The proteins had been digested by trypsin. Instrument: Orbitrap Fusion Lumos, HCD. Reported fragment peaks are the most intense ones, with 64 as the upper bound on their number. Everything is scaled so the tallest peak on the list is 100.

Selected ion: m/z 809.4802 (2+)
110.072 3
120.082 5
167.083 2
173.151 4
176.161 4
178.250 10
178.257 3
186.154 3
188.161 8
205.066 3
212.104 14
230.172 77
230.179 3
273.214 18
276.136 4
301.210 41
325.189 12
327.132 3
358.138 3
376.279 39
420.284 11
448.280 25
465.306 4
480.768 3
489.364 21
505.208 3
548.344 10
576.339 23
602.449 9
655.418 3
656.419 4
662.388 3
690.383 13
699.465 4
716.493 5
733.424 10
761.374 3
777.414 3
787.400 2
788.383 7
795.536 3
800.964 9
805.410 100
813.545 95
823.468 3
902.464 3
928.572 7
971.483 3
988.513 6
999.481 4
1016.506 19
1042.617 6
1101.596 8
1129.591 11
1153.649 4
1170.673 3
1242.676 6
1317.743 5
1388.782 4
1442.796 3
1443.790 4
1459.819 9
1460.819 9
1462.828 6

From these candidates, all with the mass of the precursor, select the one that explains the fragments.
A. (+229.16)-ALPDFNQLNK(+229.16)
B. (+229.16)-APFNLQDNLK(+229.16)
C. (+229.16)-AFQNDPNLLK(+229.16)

(C)
Matching b and y ions: 4 for A, 6 for B and 18 for C.

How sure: 99%
Fragment matches: immonium F (120.082); internal-PN (212.104); cleaved tag (230.172); a1 (273.214); internal-FQ (276.136); b1 (301.210); internal-PNL (325.189); internal-NDP (327.132); internal-QND (358.138); y1 (376.279); a2 (420.284); b2 (448.280); y2 (489.364); internal-FQND (505.208); a3 (548.344); b3 (576.339); y3 (602.449); a4 (662.388); b4 (690.383); y4-NH3 (699.465); y4 (716.493); a5 (777.414); b5-H2O (787.400); b5-NH3 (788.383); parent-NH3++ (800.964); b5 (805.410); y5 (813.545); b6 (902.464); y6 (928.572); a7 (988.513); b7-NH3 (999.481); b7 (1016.506); y7 (1042.617); a8 (1101.596); b8 (1129.591); y8-NH3 (1153.649); y8 (1170.673); b9 (1242.676); y9 (1317.743)